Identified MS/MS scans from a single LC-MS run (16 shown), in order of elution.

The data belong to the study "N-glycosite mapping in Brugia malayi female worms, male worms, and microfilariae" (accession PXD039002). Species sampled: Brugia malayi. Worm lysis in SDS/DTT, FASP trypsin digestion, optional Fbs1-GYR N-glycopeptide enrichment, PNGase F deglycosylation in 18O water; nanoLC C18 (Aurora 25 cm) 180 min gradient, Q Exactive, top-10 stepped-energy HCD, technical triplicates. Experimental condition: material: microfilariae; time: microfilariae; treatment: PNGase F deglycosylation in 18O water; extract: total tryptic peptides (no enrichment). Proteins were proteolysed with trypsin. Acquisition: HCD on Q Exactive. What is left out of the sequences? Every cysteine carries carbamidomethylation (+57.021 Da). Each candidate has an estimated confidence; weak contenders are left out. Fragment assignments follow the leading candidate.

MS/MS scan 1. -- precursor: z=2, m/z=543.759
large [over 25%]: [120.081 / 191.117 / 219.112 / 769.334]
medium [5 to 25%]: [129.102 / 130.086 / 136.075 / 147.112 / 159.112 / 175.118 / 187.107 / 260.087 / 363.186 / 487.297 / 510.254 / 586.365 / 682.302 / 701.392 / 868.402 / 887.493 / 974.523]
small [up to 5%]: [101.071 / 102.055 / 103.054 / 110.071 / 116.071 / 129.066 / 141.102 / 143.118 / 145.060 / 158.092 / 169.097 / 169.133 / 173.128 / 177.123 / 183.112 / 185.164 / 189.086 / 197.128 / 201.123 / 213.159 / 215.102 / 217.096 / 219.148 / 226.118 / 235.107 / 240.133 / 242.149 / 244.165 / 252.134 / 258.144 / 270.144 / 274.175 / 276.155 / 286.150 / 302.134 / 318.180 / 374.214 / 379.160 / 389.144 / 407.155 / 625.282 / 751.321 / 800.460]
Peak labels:
147.112: y1
276.155: y2
363.186: y3
510.254: y4
625.282: y5
682.302: y6
769.334: y7
868.402: y8
219.112: b2
318.180: b3
129.102: y1-H2O
130.086: y1-NH3
258.144: y2-H2O
751.321: y7-H2O
191.117: a2
145.060: int(SG)
159.112: int(VS-CO)
169.097: int(VS-H2O)
187.107: int(VS)
217.096: int(FS-H2O)
235.107: int(FS)
260.087: int(SGD)
407.155: int(SGDF)
102.055: immonium E
120.081: immonium F
Suggested sequence: AFVSGDFSEK (confidence 0.99)
Matched intensity: 72% | Bond coverage: 8 of 9 | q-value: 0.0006
Probably co-isolated: ISSVDVIAQR (2+), giving y1 175.118, b2 201.123, y3 374.214, y4 487.297, y5 586.365, y6 701.392, y7 800.460, y8 887.493, y9 974.523

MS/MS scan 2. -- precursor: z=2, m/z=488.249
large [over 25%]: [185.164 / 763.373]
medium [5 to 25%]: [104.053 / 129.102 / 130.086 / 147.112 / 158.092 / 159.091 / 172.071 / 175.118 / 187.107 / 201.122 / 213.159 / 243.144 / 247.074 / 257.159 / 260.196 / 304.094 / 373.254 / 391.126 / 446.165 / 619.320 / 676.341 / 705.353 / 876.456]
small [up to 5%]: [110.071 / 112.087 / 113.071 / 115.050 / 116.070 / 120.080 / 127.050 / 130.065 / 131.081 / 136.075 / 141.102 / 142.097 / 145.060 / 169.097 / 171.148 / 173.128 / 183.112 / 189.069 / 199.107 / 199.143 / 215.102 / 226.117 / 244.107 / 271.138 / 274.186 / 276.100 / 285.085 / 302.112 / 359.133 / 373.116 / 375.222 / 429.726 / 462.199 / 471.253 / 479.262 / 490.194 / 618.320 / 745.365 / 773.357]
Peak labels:
147.112: y1
260.196: y2
375.222: y3
618.320: y5
705.353: y6
115.050: b2
172.071: b3
271.138: b4
129.102: y1-H2O
130.086: y1-NH3
243.144: a4
159.091: immonium W
Suggested sequence: GGGVSGWDLK (confidence 0.90)
Matched intensity: 20% | Bond coverage: 7 of 9 | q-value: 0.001 | From protein: Dolichol-phosphate mannosyltransferase subunit 1 (bma-dpm-1, A0A0J9Y5J9) | Residues: 134-143

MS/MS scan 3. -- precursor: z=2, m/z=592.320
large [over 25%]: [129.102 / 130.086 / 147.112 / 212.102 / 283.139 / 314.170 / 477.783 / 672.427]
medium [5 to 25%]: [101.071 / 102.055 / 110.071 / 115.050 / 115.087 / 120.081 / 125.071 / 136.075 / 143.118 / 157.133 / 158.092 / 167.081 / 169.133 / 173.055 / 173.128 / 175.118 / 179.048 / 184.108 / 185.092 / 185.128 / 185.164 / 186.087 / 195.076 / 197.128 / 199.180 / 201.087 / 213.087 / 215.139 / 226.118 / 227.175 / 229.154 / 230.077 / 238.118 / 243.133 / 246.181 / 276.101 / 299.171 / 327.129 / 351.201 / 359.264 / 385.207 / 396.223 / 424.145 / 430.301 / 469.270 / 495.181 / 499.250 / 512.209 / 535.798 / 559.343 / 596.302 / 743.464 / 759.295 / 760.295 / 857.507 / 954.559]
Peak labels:
147.112: y1
246.181: y2
359.264: y3
430.301: y4
559.343: y5
672.427: y6
743.464: y7
857.507: y8
954.559: y9
477.783: y9^2
115.050: b2
230.077: b3
327.129: b4
512.209: b6
129.102: y1-H2O
130.086: y1-NH3
229.154: y2-NH3
469.270: y9-NH3^2
424.145: b5-NH3
495.181: b6-NH3
157.133: int(AL-CO)
158.092: int(NA-CO)
173.055: int(GD)
184.108: int(PN-CO)
185.092: int(DP-CO)
185.128: int(AL)
186.087: int(NA)
201.087: int(EA)
212.102: int(PN)
213.087: int(DP)
215.139: int(LE-CO)
243.133: int(LE)
283.139: int(PNA)
299.171: int(NAL)
314.170: int(ALE)
385.207: int(ALEA)
396.223: int(PNAL)
596.302: int(PNALEA)
102.055: immonium E
Suggested sequence: GGDPNALEALVK (confidence 0.99)
Matched intensity: 76% | Bond coverage: 10 of 11 | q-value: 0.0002 | From protein: Bm6793 (bma-txl-1, A0A0H5SRG5) | Residues: 92-103

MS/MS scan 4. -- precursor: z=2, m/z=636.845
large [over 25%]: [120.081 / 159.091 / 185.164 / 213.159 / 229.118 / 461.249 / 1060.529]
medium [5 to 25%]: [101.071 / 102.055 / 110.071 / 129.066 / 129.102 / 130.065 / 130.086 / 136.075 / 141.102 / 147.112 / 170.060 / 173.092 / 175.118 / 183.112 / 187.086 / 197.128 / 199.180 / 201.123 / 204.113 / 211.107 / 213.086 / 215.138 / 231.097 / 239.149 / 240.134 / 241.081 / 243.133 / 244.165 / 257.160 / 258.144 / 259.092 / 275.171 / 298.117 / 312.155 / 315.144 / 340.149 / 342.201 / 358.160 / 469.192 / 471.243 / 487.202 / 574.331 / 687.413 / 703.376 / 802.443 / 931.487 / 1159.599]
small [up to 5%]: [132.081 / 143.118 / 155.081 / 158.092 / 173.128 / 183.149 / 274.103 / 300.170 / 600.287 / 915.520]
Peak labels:
147.112: y1
275.171: y2
461.249: y3
574.331: y4
703.376: y5
802.443: y6
931.487: y7
1060.529: y8
1159.599: y9
213.159: b2
342.201: b3
471.243: b4
129.102: y1-H2O
130.086: y1-NH3
257.160: y2-H2O
258.144: y2-NH3
185.164: a2
201.123: int(VE-CO)
211.107: int(VE-H2O)
215.138: int(EI-CO)
229.118: int(VE)
231.097: int(EE-CO)
241.081: int(EE-H2O)
243.133: int(EI)
259.092: int(EE)
300.170: int(IW)
315.144: int(WQ)
340.149: int(VEE-H2O)
358.160: int(VEE)
487.202: int(EEVE)
101.071: immonium Q
102.055: immonium E
159.091: immonium W
Suggested sequence: IVEEVEIWQK (confidence 0.99)
Matched intensity: 71% | Bond coverage: 9 of 9 | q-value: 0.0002 | From protein: Bm3485 (Bm3485, A0A0H5SAF4) | Residues: 634-643

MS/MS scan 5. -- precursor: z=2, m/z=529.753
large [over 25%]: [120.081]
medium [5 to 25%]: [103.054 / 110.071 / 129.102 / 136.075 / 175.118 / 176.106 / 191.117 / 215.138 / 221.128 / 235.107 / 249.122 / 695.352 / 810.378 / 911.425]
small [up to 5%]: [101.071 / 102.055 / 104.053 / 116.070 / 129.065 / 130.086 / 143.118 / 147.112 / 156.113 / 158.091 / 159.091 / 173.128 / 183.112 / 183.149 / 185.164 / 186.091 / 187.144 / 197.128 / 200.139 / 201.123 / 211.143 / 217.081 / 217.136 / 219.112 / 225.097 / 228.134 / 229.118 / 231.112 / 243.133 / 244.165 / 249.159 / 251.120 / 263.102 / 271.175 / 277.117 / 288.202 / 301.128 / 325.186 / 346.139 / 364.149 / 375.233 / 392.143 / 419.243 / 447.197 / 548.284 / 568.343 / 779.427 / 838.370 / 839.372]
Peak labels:
175.118: y1
288.202: y2
419.243: y3
548.284: y4
695.352: y5
810.378: y6
911.425: y7
249.122: b2
364.149: b3
158.091: y1-NH3
271.175: y2-NH3
231.112: b2-H2O
346.139: b3-H2O
221.128: a2
217.081: int(TD)
235.107: int(DF-CO)
263.102: int(DF)
277.117: int(FE)
392.143: int(DFE)
102.055: immonium E
104.053: immonium M
120.081: immonium F
Suggested sequence: FTDFEMIR (confidence 0.99)
Matched intensity: 61% | Bond coverage: 7 of 7 | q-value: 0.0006

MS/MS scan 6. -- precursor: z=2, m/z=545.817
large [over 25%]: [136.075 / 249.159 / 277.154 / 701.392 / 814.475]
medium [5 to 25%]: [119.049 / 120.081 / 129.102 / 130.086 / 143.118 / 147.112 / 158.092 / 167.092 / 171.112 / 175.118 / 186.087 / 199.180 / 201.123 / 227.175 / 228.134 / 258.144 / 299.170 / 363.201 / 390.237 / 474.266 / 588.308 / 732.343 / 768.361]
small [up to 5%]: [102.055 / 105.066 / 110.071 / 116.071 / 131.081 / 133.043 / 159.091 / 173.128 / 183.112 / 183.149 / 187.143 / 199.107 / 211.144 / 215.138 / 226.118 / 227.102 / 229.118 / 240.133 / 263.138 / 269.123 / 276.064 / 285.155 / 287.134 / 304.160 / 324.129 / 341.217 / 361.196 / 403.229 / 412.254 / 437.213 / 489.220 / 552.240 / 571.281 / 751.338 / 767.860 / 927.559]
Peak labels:
175.118: y1
304.160: y2
403.229: y3
474.266: y4
588.308: y5
701.392: y6
814.475: y7
927.559: y8
277.154: b2
390.237: b3
158.092: y1-NH3
287.134: y2-NH3
571.281: y5-NH3
249.159: a2
143.118: int(AV-CO)
171.112: int(AV)
186.087: int(NA)
199.180: int(LL-CO)
201.123: int(VE-CO)
227.175: int(LL)
228.134: int(LN)
229.118: int(VE)
285.155: int(NAV)
299.170: int(LNA)
341.217: int(LLN)
412.254: int(LLNA)
102.055: immonium E
136.075: immonium Y
Suggested sequence: YLLLNAVER (confidence 0.99)
Matched intensity: 72% | Bond coverage: 8 of 8 | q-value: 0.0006 | From protein: Bm7628 (Bm7628, A0A0I9R350) | Residues: 753-761

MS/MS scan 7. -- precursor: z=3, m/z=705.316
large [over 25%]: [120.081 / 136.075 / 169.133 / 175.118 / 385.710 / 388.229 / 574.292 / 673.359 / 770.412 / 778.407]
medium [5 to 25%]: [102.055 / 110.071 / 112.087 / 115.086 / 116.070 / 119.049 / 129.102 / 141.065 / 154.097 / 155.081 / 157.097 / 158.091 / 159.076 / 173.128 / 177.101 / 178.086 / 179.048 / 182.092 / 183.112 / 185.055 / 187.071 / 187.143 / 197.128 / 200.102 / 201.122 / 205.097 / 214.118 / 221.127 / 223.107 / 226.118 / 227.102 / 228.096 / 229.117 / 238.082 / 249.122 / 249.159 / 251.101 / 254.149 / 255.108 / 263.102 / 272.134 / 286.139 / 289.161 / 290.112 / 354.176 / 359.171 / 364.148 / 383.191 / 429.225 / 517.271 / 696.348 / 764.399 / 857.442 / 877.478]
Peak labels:
175.118: y1
289.161: y2
388.229: y3
517.271: y4
574.292: y5
673.359: y6
770.412: y7
385.710: y7^2
857.442: y8
429.225: y8^2
251.101: b2
158.091: y1-NH3
272.134: y2-NH3
290.112: b3-H2O
223.107: a2
129.102: int(VG-CO)
141.065: int(GT-H2O)
157.097: int(VG)
159.076: int(GT)
169.133: int(PV-CO)
187.071: int(GE)
197.128: int(PV)
201.122: int(DL-CO)
214.118: int(VN)
221.127: int(TF-CO)
229.117: int(DL)
249.122: int(TF)
254.149: int(PVG)
263.102: int(FD)
286.139: int(VGE)
364.148: int(TFD)
383.191: int(PVGE)
102.055: immonium E
112.087: immonium R-NH3
120.081: immonium F
136.075: immonium Y
Suggested sequence: YSGTFDLEDDNSPVGEVNR (confidence 0.99)
Matched intensity: 77% | Bond coverage: 9 of 18 | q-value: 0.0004 | From protein: BMA-NSY-4 (bma-nsy-4, A0A0K0JN50) | Residues: 91-109

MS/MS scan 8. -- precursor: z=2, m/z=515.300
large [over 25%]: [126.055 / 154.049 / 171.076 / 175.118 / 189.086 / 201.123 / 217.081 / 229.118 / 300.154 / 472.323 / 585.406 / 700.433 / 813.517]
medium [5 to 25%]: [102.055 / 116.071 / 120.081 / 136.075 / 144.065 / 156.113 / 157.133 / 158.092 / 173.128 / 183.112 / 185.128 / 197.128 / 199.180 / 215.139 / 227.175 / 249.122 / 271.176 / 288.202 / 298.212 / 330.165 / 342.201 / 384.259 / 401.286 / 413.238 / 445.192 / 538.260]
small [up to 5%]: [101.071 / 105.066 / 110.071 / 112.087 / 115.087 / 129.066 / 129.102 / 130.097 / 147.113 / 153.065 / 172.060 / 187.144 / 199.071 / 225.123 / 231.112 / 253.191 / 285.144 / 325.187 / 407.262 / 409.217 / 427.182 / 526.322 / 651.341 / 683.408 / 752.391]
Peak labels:
175.118: y1
288.202: y2
401.286: y3
472.323: y4
585.406: y5
700.433: y6
813.517: y7
407.262: y7^2
217.081: b2
330.165: b3
445.192: b4
158.092: y1-NH3
271.176: y2-NH3
384.259: y3-NH3
683.408: y6-NH3
199.071: b2-H2O
427.182: b4-H2O
189.086: a2
157.133: int(LA-CO)
185.128: int(LA)
199.180: int(LI-CO)
201.123: int(ID-CO)
227.175: int(LI)
229.118: int(ID)
298.212: int(LAL)
300.154: int(DLA)
342.201: int(IDL)
413.238: int(IDLA)
102.055: immonium E
112.087: immonium R-NH3
Suggested sequence: SEIDLALIR (confidence 0.99)
Matched intensity: 76% | Bond coverage: 7 of 8 | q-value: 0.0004

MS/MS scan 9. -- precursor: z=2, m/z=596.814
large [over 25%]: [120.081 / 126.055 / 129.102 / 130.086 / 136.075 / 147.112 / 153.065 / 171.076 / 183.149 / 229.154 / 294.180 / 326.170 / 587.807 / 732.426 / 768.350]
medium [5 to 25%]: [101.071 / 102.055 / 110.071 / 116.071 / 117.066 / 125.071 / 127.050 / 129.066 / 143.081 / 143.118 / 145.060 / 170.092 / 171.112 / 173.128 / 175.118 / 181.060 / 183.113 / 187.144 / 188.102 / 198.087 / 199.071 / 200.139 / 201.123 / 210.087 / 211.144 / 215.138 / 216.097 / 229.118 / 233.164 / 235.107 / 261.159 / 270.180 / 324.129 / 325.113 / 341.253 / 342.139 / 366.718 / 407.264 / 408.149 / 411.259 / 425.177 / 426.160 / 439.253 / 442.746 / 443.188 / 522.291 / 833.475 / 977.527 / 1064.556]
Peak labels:
147.112: y1
294.180: y2
407.264: y3
522.291: y4
732.426: y6
366.718: y6^2
833.475: y7
977.527: y9
1064.556: y10
216.097: b2
129.102: y1-H2O
130.086: y1-NH3
198.087: b2-H2O
199.071: b2-NH3
342.139: b4-H2O
443.188: b5-H2O
768.350: b8-H2O
101.071: a1
188.102: a2
587.807: parent-H2O^2
117.066: int(SG-CO)
127.050: int(SG-H2O)
145.060: int(SG)
183.149: int(PL-CO)
201.123: int(LD-CO)
211.144: int(PL)
229.118: int(LD)
233.164: int(LF-CO)
261.159: int(LF)
326.170: int(PLD)
439.253: int(PLDL)
120.081: immonium F
Suggested sequence: QSGSTPLDLFK (confidence 0.99)
Matched intensity: 61% | Bond coverage: 8 of 10 | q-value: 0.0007

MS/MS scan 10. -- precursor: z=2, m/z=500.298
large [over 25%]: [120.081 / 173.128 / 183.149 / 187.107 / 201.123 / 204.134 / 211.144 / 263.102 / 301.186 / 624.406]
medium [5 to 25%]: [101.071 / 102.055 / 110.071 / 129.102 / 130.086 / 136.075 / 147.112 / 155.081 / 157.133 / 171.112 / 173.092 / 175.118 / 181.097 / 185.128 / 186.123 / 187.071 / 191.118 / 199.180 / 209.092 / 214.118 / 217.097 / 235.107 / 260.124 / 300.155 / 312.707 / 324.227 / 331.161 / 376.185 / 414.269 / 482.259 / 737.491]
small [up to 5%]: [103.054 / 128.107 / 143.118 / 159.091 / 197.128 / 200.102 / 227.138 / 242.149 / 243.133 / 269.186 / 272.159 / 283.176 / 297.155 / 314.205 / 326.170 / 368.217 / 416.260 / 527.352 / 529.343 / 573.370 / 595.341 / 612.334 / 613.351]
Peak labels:
147.112: y1
204.134: y2
301.186: y3
414.269: y4
527.352: y5
624.406: y6
312.707: y6^2
737.491: y7
263.102: b2
376.185: b3
129.102: y1-H2O
130.086: y1-NH3
186.123: y2-H2O
187.107: y2-NH3
283.176: y3-H2O
235.107: a2
155.081: int(PG)
183.149: int(IP-CO)
211.144: int(IP)
324.227: int(IPI)
326.170: int(DIP)
120.081: immonium F
Suggested sequence: FDIPILPGK (confidence 0.99)
Matched intensity: 62% | Bond coverage: 7 of 8 | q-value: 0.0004

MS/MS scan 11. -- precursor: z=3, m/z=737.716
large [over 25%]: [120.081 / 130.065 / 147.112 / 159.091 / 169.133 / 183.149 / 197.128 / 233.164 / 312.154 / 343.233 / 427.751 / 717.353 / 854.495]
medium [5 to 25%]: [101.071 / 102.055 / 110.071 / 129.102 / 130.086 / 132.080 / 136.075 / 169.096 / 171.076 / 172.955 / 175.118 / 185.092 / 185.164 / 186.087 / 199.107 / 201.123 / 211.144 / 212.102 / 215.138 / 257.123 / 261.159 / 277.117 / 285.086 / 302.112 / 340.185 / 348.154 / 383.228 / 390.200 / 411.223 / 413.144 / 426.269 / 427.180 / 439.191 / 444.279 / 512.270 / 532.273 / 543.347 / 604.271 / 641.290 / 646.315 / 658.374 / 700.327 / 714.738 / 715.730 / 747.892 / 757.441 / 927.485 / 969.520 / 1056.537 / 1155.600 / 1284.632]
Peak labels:
147.112: y1
343.233: y3
444.279: y4
543.347: y5
658.374: y6
757.441: y7
854.495: y8
427.751: y8^2
969.520: y9
1155.600: y10
1284.632: y11
747.892: y13^2
261.159: b2
390.200: b3
532.273: b5
646.315: b6
717.353: b7
927.485: b9
1056.537: b10
129.102: y1-H2O
130.086: y1-NH3
426.269: y4-H2O
700.327: b7-NH3
233.164: a2
169.096: int(AP)
169.133: int(PV-CO)
183.149: int(PI-CO)
186.087: int(AN)
197.128: int(PV)
199.107: int(TP)
201.123: int(VT)
211.144: int(PI)
257.123: int(AAN)
277.117: int(FE)
302.112: int(WD)
312.154: int(DPV)
340.185: int(PIE)
348.154: int(FEA)
411.223: int(APIE)
427.180: int(DPVD)
512.270: int(PVDVT)
641.290: int(PIEWD)
102.055: immonium E
120.081: immonium F
159.091: immonium W
Suggested sequence: IFEAANAPIEWDPVDVTPVK (confidence 0.99)
Matched intensity: 81% | Bond coverage: 15 of 19 | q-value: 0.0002

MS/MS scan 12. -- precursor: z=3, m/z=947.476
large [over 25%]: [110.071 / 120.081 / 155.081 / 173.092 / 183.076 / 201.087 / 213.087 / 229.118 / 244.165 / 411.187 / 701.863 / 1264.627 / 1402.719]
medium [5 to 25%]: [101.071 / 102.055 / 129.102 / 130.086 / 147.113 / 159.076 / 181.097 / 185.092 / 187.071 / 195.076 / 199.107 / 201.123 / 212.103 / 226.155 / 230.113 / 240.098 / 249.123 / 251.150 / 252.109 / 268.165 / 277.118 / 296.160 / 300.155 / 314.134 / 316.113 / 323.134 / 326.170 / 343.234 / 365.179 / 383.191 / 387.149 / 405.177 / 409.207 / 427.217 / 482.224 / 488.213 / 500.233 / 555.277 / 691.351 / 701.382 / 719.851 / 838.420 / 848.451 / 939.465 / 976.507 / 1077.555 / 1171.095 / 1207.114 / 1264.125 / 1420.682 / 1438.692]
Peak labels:
147.113: y1
244.165: y2
343.234: y3
701.382: y6
848.451: y7
976.507: y8
1077.555: y9
1402.719: y12
701.863: y12^2
1171.095: y20^2
1264.125: y22^2
201.087: b2
500.233: b5
1438.692: b13
719.851: b13^2
129.102: y1-H2O
130.086: y1-NH3
226.155: y2-H2O
183.076: b2-H2O
296.160: b3-H2O
411.187: b4-H2O
482.224: b5-H2O
1420.682: b13-H2O
102.055: a1
173.092: a2
159.076: int(DA-CO)
181.097: int(PT-H2O)
185.092: int(PD-CO)
187.071: int(DA)
199.107: int(PT)
201.123: int(TV)
212.103: int(TQ-H2O)
213.087: int(PD)
229.118: int(ID)
230.113: int(TQ)
249.123: int(FT)
251.150: int(LH)
252.109: int(HN)
277.118: int(FE)
300.155: int(AID)
314.134: int(TPD)
326.170: int(PDI)
405.177: int(QFE)
427.217: int(TPDI)
555.277: int(PDITQ)
691.351: int(PTLHNQ)
101.071: immonium Q
110.071: immonium H
120.081: immonium F
1264.627: y22^2 iso1
Suggested sequence: EAIDAPTLHNQFTPDITQFEQTVPK (confidence 0.90)
Matched intensity: 87% | Bond coverage: 11 of 24 | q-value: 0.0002

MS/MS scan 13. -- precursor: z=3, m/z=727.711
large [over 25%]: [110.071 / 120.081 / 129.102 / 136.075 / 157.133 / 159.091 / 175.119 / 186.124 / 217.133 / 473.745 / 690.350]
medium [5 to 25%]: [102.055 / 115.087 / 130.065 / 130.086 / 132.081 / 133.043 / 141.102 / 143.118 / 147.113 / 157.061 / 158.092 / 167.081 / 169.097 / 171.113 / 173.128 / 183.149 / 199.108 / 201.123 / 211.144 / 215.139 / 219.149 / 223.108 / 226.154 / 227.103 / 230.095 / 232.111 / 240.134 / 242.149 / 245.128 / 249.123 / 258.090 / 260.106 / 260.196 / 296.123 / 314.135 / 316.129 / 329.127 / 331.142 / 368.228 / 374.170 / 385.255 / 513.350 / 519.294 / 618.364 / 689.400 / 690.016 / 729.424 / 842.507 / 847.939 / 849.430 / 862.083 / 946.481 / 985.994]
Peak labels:
175.119: y1
385.255: y3
513.350: y4
729.424: y6
842.507: y7
847.939: y14^2
985.994: y16^2
690.016: y17^3
211.144: b2
158.092: y1-NH3
368.228: y3-NH3
183.149: a2
374.170: int(PFE)
102.055: immonium E
120.081: immonium F
136.075: immonium Y
159.091: immonium W
690.350: y17^3 iso1
Suggested sequence: IPFEWYLESSSLSEKPLR (confidence 0.90)
Matched intensity: 35% | Bond coverage: 8 of 17 | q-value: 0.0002 | From protein: BMA-NPP-12 (bma-npp-12, A0A0H5S8B8) | Residues: 156-173

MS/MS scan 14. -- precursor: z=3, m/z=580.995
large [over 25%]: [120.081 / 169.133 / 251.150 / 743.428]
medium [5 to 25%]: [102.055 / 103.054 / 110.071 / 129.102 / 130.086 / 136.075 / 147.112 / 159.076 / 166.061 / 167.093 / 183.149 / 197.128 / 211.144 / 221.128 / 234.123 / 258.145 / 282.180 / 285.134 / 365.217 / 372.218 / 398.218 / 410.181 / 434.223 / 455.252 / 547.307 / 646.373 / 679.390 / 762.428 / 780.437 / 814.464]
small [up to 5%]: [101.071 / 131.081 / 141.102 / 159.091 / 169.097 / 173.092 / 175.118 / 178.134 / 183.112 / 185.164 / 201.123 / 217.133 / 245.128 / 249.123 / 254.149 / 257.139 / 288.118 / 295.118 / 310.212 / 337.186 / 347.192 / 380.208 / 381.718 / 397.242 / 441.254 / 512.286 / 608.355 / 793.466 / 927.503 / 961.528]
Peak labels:
147.112: y1
347.192: y3
434.223: y4
547.307: y5
646.373: y6
743.428: y7
372.218: y7^2
814.464: y8
961.528: y9
251.150: b2
398.218: b3
608.355: b5
679.390: b6
780.437: b7
927.503: b8
129.102: y1-H2O
130.086: y1-NH3
258.145: y2-H2O
380.208: b3-H2O
762.428: b7-H2O
381.718: b7-H2O^2
455.252: b8-H2O^2
131.081: int(SA-CO)
141.102: int(AP-CO)
159.076: int(SA)
169.097: int(AP)
169.133: int(PV-CO)
173.092: int(AT)
183.112: int(IS-H2O)
183.149: int(PL-CO)
197.128: int(PV)
201.123: int(IS)
211.144: int(PL)
217.133: int(FP-CO)
221.128: int(TF-CO)
245.128: int(FP)
249.123: int(TF)
257.139: int(HF-CO)
282.180: int(PLA)
285.134: int(HF)
288.118: int(SAE)
310.212: int(PVI)
397.242: int(PVIS)
102.055: immonium E
110.071: immonium H
120.081: immonium F
Suggested sequence: IHFPLATFAPVISAEK (confidence 0.99)
Matched intensity: 85% | Bond coverage: 12 of 15 | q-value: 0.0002

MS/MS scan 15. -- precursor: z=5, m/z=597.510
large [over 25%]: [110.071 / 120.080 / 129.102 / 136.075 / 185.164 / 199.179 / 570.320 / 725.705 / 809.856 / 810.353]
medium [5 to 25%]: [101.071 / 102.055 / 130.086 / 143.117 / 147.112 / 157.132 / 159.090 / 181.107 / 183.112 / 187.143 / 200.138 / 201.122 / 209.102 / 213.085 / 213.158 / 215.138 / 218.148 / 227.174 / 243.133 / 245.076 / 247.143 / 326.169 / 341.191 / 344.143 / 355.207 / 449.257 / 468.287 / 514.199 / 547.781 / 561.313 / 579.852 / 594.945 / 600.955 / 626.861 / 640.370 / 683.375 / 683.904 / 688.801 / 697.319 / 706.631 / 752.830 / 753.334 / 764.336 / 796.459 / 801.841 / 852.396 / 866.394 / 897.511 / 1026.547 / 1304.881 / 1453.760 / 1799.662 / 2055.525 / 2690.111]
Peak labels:
147.112: y1
218.148: y2
355.207: y3
468.287: y4
683.375: y6
796.459: y7
897.511: y8
449.257: y8^2
1026.547: y9
570.320: y10^2
626.861: y11^2
764.336: b6
688.801: b11^2
752.830: b12^2
809.856: b13^2
866.394: b14^2
129.102: y1-H2O
130.086: y1-NH3
200.138: y2-H2O
201.122: y2-NH3
561.313: y10-H2O^2
181.107: int(HA-CO)
187.143: int(TL-CO)
199.179: int(II-CO)
209.102: int(HA)
215.138: int(TL)
227.174: int(II)
243.133: int(IE)
245.076: int(DE)
344.143: int(EVD)
514.199: int(HFND)
101.071: immonium Q
102.055: immonium E
110.071: immonium H
120.080: immonium F
136.075: immonium Y
753.334: b12^2 iso1
810.353: b13^2 iso1
Suggested sequence: KYEVDEVHFNDQNIIIETLTNLHAK (confidence 0.99)
Matched intensity: 75% | Bond coverage: 14 of 24 | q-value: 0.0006

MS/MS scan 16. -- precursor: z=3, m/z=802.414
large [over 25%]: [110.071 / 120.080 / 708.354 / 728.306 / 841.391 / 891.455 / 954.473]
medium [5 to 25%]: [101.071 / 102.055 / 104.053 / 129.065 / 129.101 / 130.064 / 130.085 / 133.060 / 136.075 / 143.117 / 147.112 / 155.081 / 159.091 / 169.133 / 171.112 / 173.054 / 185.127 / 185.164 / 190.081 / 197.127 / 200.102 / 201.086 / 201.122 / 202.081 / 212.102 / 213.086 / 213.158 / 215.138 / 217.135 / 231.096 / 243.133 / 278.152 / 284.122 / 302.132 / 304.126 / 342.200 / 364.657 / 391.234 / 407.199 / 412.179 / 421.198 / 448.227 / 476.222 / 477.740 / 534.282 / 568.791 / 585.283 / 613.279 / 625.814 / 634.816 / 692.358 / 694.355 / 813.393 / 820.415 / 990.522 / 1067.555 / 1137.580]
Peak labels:
147.112: y1
278.152: y2
391.234: y3
692.358: y6
820.415: y7
891.455: y8
990.522: y9
1137.580: y10
476.222: b4
613.279: b5
728.306: b6
364.657: b6^2
841.391: b7
421.198: b7^2
954.473: b8
477.740: b8^2
1067.555: b9
534.282: b9^2
634.816: b11^2
708.354: b12^2
129.101: y1-H2O
130.085: y1-NH3
568.791: b10-H2O^2
625.814: b11-H2O^2
448.227: a4
585.283: a5
813.393: a7
143.117: int(VA-CO)
171.112: int(VA)
185.127: int(AL)
200.102: int(AQ)
201.086: int(EA)
201.122: int(LS)
202.081: int(SN)
213.086: int(TE-H2O)
231.096: int(TE)
284.122: int(TEA-H2O)
302.132: int(TEA)
342.200: int(DIL)
101.071: immonium Q
102.055: immonium E
104.053: immonium M
110.071: immonium H
120.080: immonium F
Suggested sequence: (pyro)-QNLHHDILLSNFVAQTEALMK (confidence 0.99)
Matched intensity: 77% | Bond coverage: 14 of 20 | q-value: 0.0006 | From protein: Glucose-6-phosphate isomerase (bma-gpi-1, A0A0I9NC48) | Residues: 788-808